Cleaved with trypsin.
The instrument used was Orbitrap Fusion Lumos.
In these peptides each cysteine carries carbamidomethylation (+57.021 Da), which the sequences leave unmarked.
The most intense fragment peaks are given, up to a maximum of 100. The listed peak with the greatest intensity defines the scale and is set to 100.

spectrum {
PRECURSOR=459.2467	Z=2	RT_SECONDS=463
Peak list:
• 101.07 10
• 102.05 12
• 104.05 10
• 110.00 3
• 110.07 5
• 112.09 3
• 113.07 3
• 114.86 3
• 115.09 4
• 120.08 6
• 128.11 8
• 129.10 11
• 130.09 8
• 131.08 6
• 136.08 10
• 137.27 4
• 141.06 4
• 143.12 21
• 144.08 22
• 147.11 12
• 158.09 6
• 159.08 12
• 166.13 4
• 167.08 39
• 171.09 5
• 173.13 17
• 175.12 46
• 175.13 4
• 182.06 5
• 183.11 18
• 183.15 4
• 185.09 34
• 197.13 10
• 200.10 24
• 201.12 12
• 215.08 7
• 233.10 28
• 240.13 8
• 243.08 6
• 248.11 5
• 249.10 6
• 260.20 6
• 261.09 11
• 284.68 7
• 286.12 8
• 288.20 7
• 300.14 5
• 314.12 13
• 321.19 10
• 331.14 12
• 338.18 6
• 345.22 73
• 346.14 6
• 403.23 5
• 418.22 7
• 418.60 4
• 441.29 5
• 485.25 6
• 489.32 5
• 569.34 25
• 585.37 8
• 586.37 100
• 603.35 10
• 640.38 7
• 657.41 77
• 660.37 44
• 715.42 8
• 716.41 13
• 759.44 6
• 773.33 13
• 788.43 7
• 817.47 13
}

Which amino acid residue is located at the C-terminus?
The residue is arginine (R).

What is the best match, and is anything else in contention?
- EMAQIGLR	0.99

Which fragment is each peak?
175.12 → y1
288.20 → y2
345.22 → y3
657.41 → y6
261.09 → b2
158.09 → y1-NH3
441.29 → y4-NH3
569.34 → y5-NH3
640.38 → y6-NH3
243.08 → b2-H2O
314.12 → b3-H2O
102.05 → a1
233.10 → a2
200.10 → int(AQ)
331.14 → int(MAQ)
101.07 → imm. Q
104.05 → imm. M
112.09 → imm. R-NH3

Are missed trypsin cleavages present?
Zero missed sites.

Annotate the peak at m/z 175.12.
The peak at m/z 175.12 is assigned to y1, which represents the last residue (R), charge 1+.

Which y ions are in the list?
y1, y2, y3 and y6.

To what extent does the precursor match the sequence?
Since the calculated m/z is 459.2473, the error works out to -1.3 ppm.